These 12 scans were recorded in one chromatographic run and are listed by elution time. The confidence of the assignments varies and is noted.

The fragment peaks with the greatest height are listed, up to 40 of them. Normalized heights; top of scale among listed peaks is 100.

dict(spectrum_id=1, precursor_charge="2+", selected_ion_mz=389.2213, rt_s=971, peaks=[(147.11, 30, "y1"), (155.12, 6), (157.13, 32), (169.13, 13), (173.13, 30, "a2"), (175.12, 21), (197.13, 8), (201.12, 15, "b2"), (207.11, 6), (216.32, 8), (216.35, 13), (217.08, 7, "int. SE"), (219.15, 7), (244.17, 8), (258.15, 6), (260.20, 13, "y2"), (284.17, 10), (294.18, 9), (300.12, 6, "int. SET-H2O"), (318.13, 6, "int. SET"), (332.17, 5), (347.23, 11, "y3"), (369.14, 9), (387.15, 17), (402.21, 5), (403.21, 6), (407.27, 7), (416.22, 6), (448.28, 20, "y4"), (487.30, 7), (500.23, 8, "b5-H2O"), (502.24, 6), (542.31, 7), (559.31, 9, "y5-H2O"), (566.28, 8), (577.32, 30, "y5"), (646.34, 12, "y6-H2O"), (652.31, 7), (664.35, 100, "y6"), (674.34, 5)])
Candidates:
1. LSETSIK (confidence 95%)

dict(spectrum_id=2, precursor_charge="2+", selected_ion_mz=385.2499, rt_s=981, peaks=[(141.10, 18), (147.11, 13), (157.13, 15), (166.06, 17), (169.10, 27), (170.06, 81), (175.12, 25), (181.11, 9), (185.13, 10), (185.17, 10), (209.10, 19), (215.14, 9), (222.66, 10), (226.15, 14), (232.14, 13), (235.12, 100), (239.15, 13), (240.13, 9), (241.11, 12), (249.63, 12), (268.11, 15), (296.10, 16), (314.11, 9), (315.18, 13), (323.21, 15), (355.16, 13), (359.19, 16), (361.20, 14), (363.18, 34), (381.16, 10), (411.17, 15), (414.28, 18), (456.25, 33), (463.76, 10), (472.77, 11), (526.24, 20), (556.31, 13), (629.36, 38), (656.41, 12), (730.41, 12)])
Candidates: no confident match

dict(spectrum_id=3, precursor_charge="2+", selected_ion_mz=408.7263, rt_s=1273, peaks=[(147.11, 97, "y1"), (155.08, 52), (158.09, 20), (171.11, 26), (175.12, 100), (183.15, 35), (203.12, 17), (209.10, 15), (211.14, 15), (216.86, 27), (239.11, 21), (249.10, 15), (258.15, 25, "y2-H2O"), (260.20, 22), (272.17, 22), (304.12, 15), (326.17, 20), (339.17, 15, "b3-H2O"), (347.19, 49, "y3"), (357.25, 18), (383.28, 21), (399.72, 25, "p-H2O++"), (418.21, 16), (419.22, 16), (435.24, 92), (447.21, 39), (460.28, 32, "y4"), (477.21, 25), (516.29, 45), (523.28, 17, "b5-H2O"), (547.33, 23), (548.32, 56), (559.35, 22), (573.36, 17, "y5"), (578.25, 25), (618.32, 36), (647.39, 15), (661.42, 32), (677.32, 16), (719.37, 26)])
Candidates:
1. QDLLAEK (confidence 80%)

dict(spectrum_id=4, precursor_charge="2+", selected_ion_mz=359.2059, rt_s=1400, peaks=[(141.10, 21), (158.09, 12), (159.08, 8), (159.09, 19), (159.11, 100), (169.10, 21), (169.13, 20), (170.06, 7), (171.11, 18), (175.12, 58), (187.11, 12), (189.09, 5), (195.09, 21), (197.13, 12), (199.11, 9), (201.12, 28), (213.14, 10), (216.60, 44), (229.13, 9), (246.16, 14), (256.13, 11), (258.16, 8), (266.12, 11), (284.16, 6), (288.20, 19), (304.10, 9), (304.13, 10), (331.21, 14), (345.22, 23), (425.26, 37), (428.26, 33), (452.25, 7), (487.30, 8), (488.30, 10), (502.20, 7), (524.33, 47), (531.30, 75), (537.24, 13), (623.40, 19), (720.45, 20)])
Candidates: no reliable match

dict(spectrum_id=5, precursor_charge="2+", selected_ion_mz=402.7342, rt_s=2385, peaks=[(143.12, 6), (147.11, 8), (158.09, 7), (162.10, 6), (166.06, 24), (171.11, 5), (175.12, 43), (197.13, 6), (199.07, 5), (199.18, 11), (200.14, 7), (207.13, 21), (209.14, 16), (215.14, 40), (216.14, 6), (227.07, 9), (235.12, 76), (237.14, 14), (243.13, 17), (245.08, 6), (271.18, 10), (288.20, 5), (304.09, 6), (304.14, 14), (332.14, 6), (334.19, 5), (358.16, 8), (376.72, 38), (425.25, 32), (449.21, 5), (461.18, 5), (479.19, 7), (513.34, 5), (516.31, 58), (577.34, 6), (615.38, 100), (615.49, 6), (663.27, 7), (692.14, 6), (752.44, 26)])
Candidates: none found

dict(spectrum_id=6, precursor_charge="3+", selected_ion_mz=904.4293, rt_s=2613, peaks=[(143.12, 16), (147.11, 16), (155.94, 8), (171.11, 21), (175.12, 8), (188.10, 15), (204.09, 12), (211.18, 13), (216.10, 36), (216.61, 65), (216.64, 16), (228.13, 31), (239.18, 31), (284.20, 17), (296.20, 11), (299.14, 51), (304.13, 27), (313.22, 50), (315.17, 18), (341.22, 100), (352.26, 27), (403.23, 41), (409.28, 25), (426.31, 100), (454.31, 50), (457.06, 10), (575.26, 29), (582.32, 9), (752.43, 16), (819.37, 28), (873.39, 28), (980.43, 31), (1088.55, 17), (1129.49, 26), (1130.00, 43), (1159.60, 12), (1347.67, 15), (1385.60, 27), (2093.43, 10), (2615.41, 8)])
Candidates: unidentified

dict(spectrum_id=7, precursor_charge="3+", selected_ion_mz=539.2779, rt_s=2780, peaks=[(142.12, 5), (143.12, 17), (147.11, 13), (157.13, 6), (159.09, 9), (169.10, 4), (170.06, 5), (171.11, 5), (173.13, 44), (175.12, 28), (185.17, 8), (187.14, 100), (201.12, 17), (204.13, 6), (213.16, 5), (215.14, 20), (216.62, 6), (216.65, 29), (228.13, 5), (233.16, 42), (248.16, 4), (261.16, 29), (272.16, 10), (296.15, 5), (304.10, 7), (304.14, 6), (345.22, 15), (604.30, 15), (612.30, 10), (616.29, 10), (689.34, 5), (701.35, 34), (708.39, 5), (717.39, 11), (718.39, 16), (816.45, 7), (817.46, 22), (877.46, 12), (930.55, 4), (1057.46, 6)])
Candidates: no peptide assigned

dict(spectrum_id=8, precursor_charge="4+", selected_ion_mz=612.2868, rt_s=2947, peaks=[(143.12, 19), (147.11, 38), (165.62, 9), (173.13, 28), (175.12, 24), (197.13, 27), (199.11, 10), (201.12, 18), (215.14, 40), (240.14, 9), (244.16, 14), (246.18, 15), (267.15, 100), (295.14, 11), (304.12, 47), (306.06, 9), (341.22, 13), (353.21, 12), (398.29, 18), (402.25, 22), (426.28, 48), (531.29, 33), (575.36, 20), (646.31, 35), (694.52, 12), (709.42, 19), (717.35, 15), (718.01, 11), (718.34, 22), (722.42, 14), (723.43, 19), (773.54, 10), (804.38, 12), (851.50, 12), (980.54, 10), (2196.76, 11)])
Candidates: no peptide assigned

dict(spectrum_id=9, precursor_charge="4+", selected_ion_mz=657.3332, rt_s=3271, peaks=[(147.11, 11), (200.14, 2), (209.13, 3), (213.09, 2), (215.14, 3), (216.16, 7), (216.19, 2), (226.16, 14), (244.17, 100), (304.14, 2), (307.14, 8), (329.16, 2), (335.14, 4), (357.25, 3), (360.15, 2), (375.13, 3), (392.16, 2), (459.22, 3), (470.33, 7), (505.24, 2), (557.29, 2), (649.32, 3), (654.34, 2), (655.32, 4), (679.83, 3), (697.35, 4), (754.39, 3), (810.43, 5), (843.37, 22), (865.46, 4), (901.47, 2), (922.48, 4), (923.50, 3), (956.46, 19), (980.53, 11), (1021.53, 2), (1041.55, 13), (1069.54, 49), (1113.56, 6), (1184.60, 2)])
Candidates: unknown

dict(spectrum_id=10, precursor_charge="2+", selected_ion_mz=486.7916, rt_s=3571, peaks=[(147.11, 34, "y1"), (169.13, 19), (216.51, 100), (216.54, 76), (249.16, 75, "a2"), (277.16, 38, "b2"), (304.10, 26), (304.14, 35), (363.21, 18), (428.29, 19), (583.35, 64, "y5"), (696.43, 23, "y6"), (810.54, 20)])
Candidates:
1. YLLPPLEK (confidence 80%)

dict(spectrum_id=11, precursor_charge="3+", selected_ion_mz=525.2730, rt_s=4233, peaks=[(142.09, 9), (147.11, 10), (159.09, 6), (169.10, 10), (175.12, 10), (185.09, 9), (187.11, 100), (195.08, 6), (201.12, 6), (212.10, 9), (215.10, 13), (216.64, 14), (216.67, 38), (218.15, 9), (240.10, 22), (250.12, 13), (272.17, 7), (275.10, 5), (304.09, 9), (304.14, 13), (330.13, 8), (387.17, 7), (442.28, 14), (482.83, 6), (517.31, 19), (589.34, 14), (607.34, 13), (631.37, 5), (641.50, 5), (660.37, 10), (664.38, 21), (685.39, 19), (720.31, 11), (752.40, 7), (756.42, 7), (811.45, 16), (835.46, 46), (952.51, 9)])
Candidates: unidentified

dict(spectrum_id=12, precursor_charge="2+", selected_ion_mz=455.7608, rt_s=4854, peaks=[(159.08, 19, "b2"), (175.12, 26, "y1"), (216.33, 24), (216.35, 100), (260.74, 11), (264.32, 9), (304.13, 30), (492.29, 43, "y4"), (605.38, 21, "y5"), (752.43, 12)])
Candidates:
1. TGFLGFLR (confidence 95%)

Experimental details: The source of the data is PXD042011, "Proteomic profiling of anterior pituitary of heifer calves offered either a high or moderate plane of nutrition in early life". Taxon: Bos taurus. Sample details: material: anterior pituitary; time: 21 weeks of age. Digestion was done with trypsin. These are HCD spectra acquired on Q Exactive HF.